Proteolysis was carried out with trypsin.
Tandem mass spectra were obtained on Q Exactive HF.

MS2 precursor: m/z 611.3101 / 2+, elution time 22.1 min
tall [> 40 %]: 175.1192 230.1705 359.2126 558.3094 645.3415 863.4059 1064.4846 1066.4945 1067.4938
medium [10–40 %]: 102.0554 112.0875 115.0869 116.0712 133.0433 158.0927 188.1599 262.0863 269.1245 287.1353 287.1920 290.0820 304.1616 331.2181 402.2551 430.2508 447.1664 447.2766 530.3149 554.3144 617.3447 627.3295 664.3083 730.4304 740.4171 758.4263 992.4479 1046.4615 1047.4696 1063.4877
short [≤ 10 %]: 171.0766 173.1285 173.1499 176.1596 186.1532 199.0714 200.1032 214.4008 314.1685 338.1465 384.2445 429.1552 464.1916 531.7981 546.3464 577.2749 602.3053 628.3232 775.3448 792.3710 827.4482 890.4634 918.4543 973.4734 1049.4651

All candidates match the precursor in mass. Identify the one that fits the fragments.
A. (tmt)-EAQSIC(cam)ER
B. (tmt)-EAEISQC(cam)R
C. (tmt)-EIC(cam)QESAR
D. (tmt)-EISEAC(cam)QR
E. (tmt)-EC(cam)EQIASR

Answer A: (tmt)-EAQSIC(cam)ER.

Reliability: almost certain
Labelled peaks:
y1 175.1192
y2 304.1616
y3 464.1916
y4 577.2749
y5 664.3083
y6 792.3710
y7 863.4059
b1 359.2126
b2 430.2508
b3 558.3094
b4 645.3415
b5 758.4263
b6 918.4543
y1-NH3 158.0927
y2-NH3 287.1353
y3-NH3 447.1664
y6-NH3 775.3448
b4-H2O 627.3295
b5-H2O 740.4171
a1 331.2181
a2 402.2551
a3 530.3149
a4 617.3447
a5 730.4304
a6 890.4634
precursor-H2O++ 602.3053
int(AQ) 200.1032
int(C(cam)E-CO) 262.0863
int(C(cam)E) 290.0820
immonium E 102.0554
immonium R-NH3 112.0875
immonium C(cam) 133.0433
whole tag 230.1705